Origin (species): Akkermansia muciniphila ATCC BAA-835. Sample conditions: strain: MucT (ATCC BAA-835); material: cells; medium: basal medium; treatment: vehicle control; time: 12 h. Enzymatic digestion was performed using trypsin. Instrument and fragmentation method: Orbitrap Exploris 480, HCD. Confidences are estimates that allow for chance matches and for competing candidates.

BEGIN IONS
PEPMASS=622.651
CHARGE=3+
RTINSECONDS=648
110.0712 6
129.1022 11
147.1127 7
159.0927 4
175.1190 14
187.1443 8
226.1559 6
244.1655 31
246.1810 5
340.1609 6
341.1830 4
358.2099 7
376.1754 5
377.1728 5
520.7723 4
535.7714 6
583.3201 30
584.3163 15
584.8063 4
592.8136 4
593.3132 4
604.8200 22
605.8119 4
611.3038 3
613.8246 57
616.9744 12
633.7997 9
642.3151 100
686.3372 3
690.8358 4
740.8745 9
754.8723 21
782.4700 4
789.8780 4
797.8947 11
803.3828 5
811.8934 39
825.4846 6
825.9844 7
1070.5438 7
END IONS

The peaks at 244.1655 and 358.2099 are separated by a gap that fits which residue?
Delta = 114.0444; match: asparagine (N) (residue mass 114.0429).

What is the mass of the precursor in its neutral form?
With 1.00728 as the proton mass, (m/z − 1.00728) × 3 = 1864.931 Da.

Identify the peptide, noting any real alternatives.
{"RASTPAWNRQDPQNPK": "almost certain"}

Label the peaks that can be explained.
{"y1": 147.1127, "y2": 244.1655, "y3": 358.2099, "y5": 583.3201, "b6": 584.3163, "b9(2+)": 520.7723, "b10(2+)": 584.8063, "b11(2+)": 642.3151, "b12(2+)": 690.8358, "b13(2+)": 754.8723, "b14(2+)": 811.8934, "y1-H2O": 129.1022, "y2-H2O": 226.1559, "y3-NH3": 341.1830, "b11-NH3(2+)": 633.7997, "b14-NH3(2+)": 803.3828, "p-NH3(3+)": 616.9744, "int(PQN)": 340.1609, "imm. W": 159.0927}